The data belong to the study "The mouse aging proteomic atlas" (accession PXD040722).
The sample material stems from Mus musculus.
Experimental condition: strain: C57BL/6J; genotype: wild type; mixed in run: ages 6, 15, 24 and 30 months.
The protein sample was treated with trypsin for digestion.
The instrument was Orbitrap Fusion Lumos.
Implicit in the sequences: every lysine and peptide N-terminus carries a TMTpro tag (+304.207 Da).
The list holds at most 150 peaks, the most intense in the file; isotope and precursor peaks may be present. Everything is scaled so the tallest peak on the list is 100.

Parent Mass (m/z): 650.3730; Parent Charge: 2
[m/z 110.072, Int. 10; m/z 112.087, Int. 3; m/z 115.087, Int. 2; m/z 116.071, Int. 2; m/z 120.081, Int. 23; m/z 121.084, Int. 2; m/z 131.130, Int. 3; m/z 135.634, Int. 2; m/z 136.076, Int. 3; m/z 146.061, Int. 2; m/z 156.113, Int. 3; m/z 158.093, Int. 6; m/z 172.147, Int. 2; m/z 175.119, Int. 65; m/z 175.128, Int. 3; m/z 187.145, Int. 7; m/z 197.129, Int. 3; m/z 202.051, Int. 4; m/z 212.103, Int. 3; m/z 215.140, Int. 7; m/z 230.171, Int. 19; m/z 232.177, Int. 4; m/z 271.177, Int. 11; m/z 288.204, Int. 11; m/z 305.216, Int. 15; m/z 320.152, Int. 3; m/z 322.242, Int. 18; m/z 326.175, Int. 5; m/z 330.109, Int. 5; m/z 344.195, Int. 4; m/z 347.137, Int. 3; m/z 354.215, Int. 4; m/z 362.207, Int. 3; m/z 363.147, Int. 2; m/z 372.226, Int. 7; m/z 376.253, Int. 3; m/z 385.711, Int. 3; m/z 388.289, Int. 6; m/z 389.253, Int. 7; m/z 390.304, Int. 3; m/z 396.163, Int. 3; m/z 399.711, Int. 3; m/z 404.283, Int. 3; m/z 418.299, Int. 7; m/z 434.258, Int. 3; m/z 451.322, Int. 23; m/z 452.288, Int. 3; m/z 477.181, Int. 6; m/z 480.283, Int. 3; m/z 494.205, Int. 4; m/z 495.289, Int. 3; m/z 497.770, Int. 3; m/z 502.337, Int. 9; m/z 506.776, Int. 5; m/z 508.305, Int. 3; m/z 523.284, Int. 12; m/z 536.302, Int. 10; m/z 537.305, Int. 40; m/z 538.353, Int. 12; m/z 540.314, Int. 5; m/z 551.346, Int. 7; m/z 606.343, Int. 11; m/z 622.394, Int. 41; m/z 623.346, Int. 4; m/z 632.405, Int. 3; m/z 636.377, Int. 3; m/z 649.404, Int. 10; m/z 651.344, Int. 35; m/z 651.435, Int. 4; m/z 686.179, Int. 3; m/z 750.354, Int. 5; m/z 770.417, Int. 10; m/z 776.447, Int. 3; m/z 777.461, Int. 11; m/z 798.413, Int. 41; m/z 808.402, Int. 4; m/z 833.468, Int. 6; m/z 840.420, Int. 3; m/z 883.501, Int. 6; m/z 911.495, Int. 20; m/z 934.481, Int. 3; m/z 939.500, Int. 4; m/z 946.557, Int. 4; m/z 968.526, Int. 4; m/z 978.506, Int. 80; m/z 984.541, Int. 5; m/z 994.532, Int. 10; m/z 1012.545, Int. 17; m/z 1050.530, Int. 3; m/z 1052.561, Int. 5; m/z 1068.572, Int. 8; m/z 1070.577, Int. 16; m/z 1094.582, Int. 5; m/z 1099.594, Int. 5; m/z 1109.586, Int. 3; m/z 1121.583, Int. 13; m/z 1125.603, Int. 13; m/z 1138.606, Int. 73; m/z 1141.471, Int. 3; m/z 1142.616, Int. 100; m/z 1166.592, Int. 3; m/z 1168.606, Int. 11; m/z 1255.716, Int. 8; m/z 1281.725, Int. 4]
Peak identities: 112.087 [R-NH3 immonium], 120.081 [F immonium], 121.084 [F immonium isotope], 158.093 [y1-NH3], 175.119 [y1], 271.177 [y2-NH3], 288.204 [y2], 305.216 [whole tag], 344.195 [internal FLT-H2O], 362.207 [internal FLT], 372.226 [y3-NH3], 389.253 [y3], 495.289 [a1], 502.337 [y4], 523.284 [b1], 623.346 [a2], 770.417 [a3], 777.461 [y6], 798.413 [b3], 883.501 [a4], 911.495 [b4], 994.532 [b5-H2O], 1012.545 [b5]
Best candidate: W[Dioxidation]QFLTLR
How sure: fairly confident, 90%
Molecular formula: C55[13C]7H95N13[15N]2O15 | Matched intensity: 28% | Bonds covered: 5 of 6 | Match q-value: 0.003 | From protein: Leucine--tRNA ligase, cytoplasmic (Lars1, Q8BMJ2) | Organism: Mus musculus | Observed mass: 1298.731 Da | Order not shown by the fragments: Q2-F3